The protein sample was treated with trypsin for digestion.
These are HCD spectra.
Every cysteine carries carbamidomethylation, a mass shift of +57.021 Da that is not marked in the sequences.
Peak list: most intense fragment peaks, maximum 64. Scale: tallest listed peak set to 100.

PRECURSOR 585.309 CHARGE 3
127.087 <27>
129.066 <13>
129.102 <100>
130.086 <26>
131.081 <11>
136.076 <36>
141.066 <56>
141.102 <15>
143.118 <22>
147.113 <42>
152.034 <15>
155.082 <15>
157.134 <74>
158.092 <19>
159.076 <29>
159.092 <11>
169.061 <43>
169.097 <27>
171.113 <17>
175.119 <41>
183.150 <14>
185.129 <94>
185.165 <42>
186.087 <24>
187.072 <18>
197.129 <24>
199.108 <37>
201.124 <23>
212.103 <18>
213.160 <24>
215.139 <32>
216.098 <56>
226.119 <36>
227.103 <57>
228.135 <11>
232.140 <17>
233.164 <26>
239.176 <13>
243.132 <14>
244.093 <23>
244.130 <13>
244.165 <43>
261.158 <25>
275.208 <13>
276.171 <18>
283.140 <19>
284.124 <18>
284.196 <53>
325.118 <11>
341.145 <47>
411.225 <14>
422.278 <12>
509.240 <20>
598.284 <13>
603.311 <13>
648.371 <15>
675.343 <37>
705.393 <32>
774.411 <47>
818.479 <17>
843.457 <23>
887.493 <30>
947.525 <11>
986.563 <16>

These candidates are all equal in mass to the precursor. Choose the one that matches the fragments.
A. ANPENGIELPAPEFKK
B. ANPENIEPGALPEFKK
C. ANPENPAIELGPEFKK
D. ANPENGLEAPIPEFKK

It is C, ANPENPAIELGPEFKK.

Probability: 99%
Assigned peaks: 129.102 [y1-H2O] | 130.086 [y1-NH3] | 147.113 [y1] | 158.092 [a2] | 169.061 [b2-NH3] | 186.087 [b2] | 275.208 [y2] | 283.140 [b3] | 422.278 [y3] | 648.371 [y5] | 705.393 [y6] | 818.479 [y7] | 947.525 [y8]